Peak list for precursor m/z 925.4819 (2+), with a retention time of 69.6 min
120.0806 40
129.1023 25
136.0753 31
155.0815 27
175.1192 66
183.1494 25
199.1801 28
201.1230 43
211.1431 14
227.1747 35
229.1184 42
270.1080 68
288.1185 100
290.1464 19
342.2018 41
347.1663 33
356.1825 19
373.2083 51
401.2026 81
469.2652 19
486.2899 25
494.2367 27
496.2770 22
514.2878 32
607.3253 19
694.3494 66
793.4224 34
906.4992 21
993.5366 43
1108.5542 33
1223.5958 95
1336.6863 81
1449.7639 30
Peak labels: 175.12 [y1+], 290.15 [y2+], 347.17 [y3+], 494.24 [y4+], 607.33 [y5+], 694.35 [y6+], 793.42 [y7+], 906.50 [y8+], 993.54 [y9+], 1108.55 [y10+], 1223.60 [y11+], 1336.69 [y12+], 1449.76 [y13+], 288.12 [b3+], 401.20 [b4+], 514.29 [b5+], 155.08 [b2-H2O+], 270.11 [b3-H2O+], 496.28 [b5-H2O+], 373.21 [a4+], 486.29 [a5+], 199.18 [internal-LL-CO], 201.12 [internal-SL], 227.17 [internal-LL], 229.12 [internal-DL], 342.20 [internal-DLL], 120.08 [imm(F)]
Best candidate: ATDLLLDDSLVSLFGN[Deamidated]R [99%]
Formula: C81H132N20O29
Mass error: +1.3 ppm
Share of listed intensity explained: 90%
Neutral mass: 1848.949 Da
Stretches of unproven order: A1-D3

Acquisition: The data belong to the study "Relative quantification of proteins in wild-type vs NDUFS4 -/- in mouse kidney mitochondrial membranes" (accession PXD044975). The sample comes from Mus musculus. The sample: material: kidney mitochondrial membranes; genotype: wild type; health: healthy; time: age 4-5 weeks. Peptides were produced with trypsin as the protease. Setup: Q Exactive HF, HCD.